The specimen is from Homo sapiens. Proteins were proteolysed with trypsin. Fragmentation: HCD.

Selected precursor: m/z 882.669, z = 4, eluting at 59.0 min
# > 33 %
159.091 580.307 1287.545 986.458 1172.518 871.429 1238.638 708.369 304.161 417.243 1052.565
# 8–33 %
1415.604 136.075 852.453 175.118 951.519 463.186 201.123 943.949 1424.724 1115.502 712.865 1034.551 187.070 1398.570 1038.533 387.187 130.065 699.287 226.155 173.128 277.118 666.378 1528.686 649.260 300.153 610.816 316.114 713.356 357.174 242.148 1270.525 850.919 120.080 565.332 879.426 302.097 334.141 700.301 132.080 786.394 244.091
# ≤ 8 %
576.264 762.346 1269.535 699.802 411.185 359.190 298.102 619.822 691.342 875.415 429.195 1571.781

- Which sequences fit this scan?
  VTGEPKPEITWWFEGEILQDGEDYQYIER
Confidence: almost certain

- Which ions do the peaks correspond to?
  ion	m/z
imm. F	120.08
imm. Y	136.08
imm. W	159.09
a2	173.13
y1	175.12
internal-GE	187.07
b2	201.12
internal-PK	226.16
internal-LQ	242.15
internal-QD	244.09
internal-FE	277.12
internal-EGE-H2O	298.10
internal-GEI	300.15
internal-DGE	302.10
y2	304.16
internal-EGE	316.11
internal-FEG	334.14
internal-LQD	357.17
a4	359.19
b4	387.19
y3	417.24
internal-EGEI	429.20
internal-PKPEI	565.33
y4	580.31
b11-H2O++	610.82
b11++	619.82
internal-PKPEIT	666.38
y5-NH3	691.34
y5	708.37
b12++	712.87
b13++	786.39
b14++	850.92
y6	871.43
b15++	879.43
b16++	943.95
b9	951.52
y7	986.46
b10-H2O	1034.55
b10	1052.57
y8	1115.50
y9	1172.52
b11	1238.64
y10-H2O	1269.54
y10-NH3	1270.53
y10	1287.55
y11-NH3	1398.57
y11	1415.60
b12	1424.72
y12	1528.69
b13	1571.78

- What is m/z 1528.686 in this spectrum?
  What appears at m/z 1528.686 is y12, namely the last 12 residues (LQDGEDYQYIER), charge 1+.

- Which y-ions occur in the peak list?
  y1, y2, y3, y4, y5, y6, y7, y8, y9, y10, y11 and y12.